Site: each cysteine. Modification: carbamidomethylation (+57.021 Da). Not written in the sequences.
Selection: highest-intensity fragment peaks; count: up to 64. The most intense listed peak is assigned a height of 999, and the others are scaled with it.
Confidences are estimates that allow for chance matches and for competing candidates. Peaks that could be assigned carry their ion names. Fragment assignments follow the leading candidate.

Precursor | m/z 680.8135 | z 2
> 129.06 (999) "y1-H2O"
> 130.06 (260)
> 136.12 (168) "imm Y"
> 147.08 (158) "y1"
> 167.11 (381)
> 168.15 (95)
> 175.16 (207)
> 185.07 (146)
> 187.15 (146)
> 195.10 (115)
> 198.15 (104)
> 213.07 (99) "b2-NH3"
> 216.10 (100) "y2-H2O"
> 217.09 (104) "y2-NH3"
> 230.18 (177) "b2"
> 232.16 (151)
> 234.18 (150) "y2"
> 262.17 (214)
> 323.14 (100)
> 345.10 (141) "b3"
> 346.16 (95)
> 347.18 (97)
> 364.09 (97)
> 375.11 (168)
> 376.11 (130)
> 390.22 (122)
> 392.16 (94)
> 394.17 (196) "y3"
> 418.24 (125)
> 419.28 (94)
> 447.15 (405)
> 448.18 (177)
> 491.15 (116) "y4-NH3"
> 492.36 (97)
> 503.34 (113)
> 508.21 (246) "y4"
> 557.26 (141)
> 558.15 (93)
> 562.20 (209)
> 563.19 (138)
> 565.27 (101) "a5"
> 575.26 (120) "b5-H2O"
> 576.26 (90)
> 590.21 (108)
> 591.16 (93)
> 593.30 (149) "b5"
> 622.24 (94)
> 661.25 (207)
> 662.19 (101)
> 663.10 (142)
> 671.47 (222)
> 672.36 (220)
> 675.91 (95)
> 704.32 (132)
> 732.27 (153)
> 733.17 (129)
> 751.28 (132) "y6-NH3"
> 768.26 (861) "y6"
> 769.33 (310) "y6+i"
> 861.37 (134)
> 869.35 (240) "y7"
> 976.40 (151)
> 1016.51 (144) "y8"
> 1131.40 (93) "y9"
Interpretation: KTDFTPYNCSK
P(correct): 99%
Could also be: -
Modified residues: only the fixed ones
Elemental formula: C59H89N15O20S
Backbone bonds with an ion: 8 of 10
Neutral mass: 1359.612 Da
Residues whose order the peaks leave open: K1-T2, P6-Y7

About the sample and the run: Source organism: Plasmodium berghei anka. Sample conditions: strain: ANKA. Fragment m/z values are accurate only to about 0.5.